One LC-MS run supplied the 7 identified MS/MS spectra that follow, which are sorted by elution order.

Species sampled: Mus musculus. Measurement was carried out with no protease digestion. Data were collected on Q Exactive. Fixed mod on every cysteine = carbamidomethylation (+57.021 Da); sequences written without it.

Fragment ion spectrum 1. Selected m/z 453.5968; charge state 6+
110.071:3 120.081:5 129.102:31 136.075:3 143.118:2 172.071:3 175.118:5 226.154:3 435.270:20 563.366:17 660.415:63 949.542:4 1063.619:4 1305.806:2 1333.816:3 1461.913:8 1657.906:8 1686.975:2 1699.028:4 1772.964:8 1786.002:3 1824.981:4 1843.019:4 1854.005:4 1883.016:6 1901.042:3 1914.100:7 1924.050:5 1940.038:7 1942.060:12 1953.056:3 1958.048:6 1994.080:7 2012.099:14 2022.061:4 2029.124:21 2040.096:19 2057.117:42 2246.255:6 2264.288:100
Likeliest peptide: NGIKKPRSQRYESLKGVDPKFLR (confidence 0.90)
Chemical formula: C121H202N38O33
Calculated monoisotopic mass: 2715.5297 Da
Order not shown by the fragments: N1-G2, I3-L14, V17-D18, F21-L22
Ions assigned:
660.415 y5
2057.117 b18
2029.124 a18
435.270 y3
2040.096 b18-17
563.366 y4
1657.906 b14
120.081 imm F
175.118 y1
1843.019 b16
226.154 internal KP
1786.002 b15
136.075 imm Y
172.071 b2

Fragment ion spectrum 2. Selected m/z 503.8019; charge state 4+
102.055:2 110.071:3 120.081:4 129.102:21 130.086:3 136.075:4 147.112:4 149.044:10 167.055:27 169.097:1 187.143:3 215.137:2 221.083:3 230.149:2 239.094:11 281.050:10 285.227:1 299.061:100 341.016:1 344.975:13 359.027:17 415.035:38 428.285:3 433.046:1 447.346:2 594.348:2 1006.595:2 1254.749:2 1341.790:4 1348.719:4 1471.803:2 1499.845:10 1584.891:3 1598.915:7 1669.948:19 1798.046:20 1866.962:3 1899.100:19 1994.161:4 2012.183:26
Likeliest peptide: ITKAVSASKERGGVSLPALK (confidence 0.99)
Chemical formula: C88H158N26O27
Calculated monoisotopic mass: 2011.1790 Da
Order not shown by the fragments: S6-A7, K9-S15, P17-L19
Ions assigned:
2012.183 precursor
129.102 y1-18
1798.046 y18
1899.100 y19
1669.948 y17
1499.845 y15
1598.915 y16
1341.790 y13
147.112 y1
130.086 y1-17
187.143 a2
428.285 y4
1584.891 b16
1471.803 b15
1006.595 precursor^2+
1254.749 y12
215.137 b2
102.055 imm E

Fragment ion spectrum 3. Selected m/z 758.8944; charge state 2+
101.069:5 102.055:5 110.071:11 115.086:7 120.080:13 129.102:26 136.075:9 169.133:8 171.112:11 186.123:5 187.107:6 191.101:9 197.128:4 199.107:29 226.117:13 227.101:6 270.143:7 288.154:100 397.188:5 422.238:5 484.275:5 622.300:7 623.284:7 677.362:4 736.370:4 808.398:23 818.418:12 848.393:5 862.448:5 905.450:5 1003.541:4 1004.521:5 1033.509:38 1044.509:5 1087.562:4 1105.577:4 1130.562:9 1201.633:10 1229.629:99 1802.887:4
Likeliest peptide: GKPEPPAMPQPVPTA (confidence 0.99)
Chemical formula: C68H109N17O20S
Calculated monoisotopic mass: 1515.7755 Da
Protein's organism: Mus musculus
Order not shown by the fragments: G1-K2, P3-A7, T14-A15
Ions assigned:
288.154 y3
1229.629 b12
1033.509 b10
199.107 internal PT
808.398 b8
226.117 internal PQ
171.112 internal PT-28
1201.633 a12
191.101 y2
1130.562 b11
169.133 internal PV-28
623.284 internal PEPPAM
622.300 internal PPAMPQ
270.143 y3-18
227.101 internal PE
422.238 internal PQPV
484.275 y5
397.188 internal PPAM
101.069 imm Q
186.123 b2
102.055 imm E
905.450 b9
197.128 internal PV
677.362 b7
1087.562 y11-18

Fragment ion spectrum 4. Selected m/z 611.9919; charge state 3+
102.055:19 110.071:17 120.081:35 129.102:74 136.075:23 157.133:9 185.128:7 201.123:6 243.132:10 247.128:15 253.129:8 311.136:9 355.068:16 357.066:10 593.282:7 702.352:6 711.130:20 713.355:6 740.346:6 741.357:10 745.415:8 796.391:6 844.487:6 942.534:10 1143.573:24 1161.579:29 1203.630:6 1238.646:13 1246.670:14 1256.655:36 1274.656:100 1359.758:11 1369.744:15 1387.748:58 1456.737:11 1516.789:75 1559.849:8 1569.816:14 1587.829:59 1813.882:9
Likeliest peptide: VTRKDGSASGTTLLEALD (confidence 0.90)
Chemical formula: C76H132N22O30
Calculated monoisotopic mass: 1832.9480 Da
Protein's organism: Mus musculus
Order not shown by the fragments: V1-T2, R3-T12, L17-D18
Ions assigned:
1274.656 b13
1516.789 b15
1587.829 b16
1387.748 b14
1256.655 b13-18
1161.579 b12
1143.573 b12-18
102.055 imm E
1369.744 b14-18
247.128 y2
1569.816 b16-18
1246.670 a13
1359.758 a14
243.132 internal LE
157.133 internal AL-28
185.128 internal AL
201.123 b2

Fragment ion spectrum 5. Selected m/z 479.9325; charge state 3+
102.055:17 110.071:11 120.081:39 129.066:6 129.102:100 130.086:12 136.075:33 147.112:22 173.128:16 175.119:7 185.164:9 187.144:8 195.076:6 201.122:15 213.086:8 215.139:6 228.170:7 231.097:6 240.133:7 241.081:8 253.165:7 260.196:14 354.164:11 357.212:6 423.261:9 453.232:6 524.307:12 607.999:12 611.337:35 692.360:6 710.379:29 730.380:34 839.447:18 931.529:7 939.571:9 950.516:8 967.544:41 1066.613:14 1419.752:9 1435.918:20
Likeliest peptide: EEIVKEVSTYIK (confidence 0.99)
Chemical formula: C65H108N14O22
Calculated monoisotopic mass: 1436.7763 Da
Protein's organism: Mus musculus
Order not shown by the fragments: E1-I3, E6-V7
Ions assigned:
129.102 y1-18
967.544 y8
611.337 y5
136.075 imm Y
147.112 y1
839.447 y7
102.055 a1
1066.613 y9
260.196 y2
524.307 y4
130.086 y1-17
354.164 b3-18
423.261 y3
241.081 b2-18
950.516 y8-17
228.170 internal VK
453.232 b4-18
357.212 internal VKE
231.097 a2

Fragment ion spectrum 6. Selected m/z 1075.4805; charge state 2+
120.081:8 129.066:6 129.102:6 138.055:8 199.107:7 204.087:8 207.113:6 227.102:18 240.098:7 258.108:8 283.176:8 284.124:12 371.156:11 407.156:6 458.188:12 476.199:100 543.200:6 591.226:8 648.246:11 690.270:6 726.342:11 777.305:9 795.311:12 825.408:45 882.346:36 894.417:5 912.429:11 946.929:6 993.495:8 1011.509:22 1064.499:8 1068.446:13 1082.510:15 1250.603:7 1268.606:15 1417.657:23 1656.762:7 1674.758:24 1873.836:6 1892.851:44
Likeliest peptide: EQPGKEDQAVSVSFGDPEGSS (confidence 0.90)
Chemical formula: C89H136N24O38
Calculated monoisotopic mass: 2148.9447 Da
Order not shown by the fragments: E1-Q2, P3-V10, S11-V12, P17-S21
Ions assigned:
476.199 y5
1892.851 y19
882.346 y9
1674.758 b16
227.102 internal PE
1268.606 b12
1082.510 b10
1068.446 y11
458.188 y5-18
284.124 internal PEG
795.311 y8
648.246 y7
371.156 internal PEGS
777.305 y8-18
591.226 y6
258.108 b2
1064.499 b10-18
120.081 imm F
283.176 internal PGK
1250.603 b12-18
1656.762 b16-18
199.107 internal PE-28
240.098 b2-18
407.156 internal SFGD
946.929 y19^2+

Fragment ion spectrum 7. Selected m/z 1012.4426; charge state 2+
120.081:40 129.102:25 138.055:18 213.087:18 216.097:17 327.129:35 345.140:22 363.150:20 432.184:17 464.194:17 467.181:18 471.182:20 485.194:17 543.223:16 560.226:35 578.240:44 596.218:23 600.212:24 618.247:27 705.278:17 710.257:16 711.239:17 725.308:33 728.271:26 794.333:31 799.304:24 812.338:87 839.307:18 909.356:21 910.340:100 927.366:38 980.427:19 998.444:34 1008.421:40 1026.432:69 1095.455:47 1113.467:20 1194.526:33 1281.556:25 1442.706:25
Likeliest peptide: QPEEEDQAVSVSFGGTEGSA (confidence 0.90)
Chemical formula: C83H126N22O37
Calculated monoisotopic mass: 2022.8654 Da
Order not shown by the fragments: Q1-D6, Q7-A8, E17-A20
Ions assigned:
910.340 b8-17
812.338 y9
1026.432 b9
1095.455 b10-18
578.240 y7
120.081 imm F
1008.421 b9-18
927.366 b8
560.226 y7-18
998.444 y11
725.308 y8
1194.526 b11-18
794.333 y9-18
728.271 b6
1281.556 b12-18
600.212 internal PEEED
596.218 b5-17
345.140 y4-18
909.356 b8-18
1113.467 b10
363.150 y4
980.427 y11-18
467.181 b4-17
839.307 b7-17
216.097 y3-18
711.239 b6-17
464.194 y5
710.257 b6-18